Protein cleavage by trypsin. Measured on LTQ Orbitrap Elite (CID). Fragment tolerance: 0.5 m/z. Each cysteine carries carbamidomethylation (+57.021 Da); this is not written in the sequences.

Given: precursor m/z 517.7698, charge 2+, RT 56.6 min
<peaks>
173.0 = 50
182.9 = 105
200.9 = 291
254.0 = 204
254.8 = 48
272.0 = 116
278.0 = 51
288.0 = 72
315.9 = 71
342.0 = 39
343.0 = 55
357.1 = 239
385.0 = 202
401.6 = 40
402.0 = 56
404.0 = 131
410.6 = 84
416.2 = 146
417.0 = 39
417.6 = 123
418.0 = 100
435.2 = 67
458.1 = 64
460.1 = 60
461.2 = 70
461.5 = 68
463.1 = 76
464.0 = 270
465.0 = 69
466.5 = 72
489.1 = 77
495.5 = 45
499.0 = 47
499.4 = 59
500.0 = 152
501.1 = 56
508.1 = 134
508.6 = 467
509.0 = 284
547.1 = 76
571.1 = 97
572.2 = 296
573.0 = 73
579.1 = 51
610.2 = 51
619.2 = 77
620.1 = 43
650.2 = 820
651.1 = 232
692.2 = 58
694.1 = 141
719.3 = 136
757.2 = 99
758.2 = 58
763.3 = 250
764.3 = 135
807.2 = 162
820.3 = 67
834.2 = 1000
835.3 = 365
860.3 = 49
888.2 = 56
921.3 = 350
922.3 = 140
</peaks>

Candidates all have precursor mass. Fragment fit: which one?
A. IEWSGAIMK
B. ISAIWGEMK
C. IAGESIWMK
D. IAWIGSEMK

ISAIWGEMK, option B. b and y ions matched: 6 for A, 14 for B, 8 for C and 5 for D.

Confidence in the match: near certain, 99%
Peak assignments: y(7) at 834.2, y(5) at 650.2, prec-H2O++ at 508.6, y(7) isotope at 835.3, y(8) at 921.3, b(2) at 200.9, y(4) at 464.0, y(6) at 763.3, a(4) at 357.1, y(5) isotope at 651.1, b(3)-H2O at 254.0, b(4) at 385.0, y(8) isotope at 922.3, y(6) isotope at 764.3, y(7)++ at 417.6, b(3) at 272.0, b(2)-H2O at 182.9, b(7) at 757.2, b(5) at 571.1, y(8)++ at 461.2, y(4) isotope at 465.0, b(7) isotope at 758.2, b(8) at 888.2, y(2) at 278.0, b(6)-H2O at 610.2, a(2) at 173.0, a(8) at 860.3